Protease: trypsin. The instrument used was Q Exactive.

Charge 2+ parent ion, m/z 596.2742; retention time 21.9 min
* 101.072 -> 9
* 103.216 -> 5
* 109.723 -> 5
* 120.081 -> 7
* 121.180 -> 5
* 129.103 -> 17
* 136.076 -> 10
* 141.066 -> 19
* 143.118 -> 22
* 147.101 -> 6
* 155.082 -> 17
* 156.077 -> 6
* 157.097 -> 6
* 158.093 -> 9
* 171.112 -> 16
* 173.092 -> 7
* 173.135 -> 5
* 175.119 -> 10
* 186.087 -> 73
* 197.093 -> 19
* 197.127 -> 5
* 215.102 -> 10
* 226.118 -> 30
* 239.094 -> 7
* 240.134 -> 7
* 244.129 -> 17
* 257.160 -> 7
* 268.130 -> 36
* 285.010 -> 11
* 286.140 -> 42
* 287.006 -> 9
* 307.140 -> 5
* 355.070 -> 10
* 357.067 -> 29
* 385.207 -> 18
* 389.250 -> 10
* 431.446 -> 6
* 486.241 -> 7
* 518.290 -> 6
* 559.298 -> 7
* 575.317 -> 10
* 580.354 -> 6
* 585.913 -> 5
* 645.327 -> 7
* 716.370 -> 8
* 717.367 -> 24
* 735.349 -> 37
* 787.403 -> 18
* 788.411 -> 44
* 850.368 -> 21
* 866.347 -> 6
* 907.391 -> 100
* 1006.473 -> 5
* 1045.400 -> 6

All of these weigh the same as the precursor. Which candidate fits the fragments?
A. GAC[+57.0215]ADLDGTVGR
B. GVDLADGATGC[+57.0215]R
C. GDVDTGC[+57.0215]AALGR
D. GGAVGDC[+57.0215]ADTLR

GGAVGDC[+57.0215]ADTLR, option D.

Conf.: 0.99
Interpreted peaks:
m/z 158.093: a3
m/z 175.119: y1
m/z 186.087: b3
m/z 389.250: y3
m/z 575.317: y5
m/z 735.349: y6
m/z 850.368: y7
m/z 907.391: y8
m/z 1006.473: y9